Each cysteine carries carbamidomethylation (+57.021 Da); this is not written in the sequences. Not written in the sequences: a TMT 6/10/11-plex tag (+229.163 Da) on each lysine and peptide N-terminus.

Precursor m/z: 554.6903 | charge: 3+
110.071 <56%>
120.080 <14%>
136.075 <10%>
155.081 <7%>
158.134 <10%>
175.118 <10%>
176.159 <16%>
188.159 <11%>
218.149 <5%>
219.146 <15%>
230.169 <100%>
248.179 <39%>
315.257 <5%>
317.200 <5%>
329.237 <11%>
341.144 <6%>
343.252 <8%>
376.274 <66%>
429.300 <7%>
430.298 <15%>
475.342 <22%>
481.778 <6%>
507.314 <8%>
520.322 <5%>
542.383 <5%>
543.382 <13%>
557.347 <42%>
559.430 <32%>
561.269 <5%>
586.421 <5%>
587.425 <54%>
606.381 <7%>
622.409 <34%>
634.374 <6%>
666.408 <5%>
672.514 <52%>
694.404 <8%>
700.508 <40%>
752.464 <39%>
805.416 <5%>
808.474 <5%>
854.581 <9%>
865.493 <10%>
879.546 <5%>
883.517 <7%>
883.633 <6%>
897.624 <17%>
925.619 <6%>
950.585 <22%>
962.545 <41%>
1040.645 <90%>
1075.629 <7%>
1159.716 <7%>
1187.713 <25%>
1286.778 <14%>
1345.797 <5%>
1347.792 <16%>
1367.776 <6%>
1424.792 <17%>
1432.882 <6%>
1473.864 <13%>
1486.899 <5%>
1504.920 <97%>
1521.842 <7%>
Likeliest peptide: KLPGADFVK - 0.99
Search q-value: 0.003
Fragment annotation: 120.080 [F immonium], 155.081 [internal PG], 230.169 [cleaved tag], 341.144 [internal PGAD], 376.274 [y1], 475.342 [y2], 481.778 [y7++], 559.430 [a1], 587.425 [b1], 622.409 [y3], 672.514 [a2], 700.508 [b2], 808.474 [y5], 854.581 [b4], 865.493 [y6], 897.624 [a5], 925.619 [b5], 962.545 [y7], 1040.645 [b6], 1075.629 [y8], 1159.716 [a7], 1187.713 [b7], 1286.778 [b8]

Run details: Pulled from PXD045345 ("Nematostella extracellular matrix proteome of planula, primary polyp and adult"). The sample was obtained from Nematostella vectensis. The enzyme used for digestion was trypsin. Instrument: Q Exactive.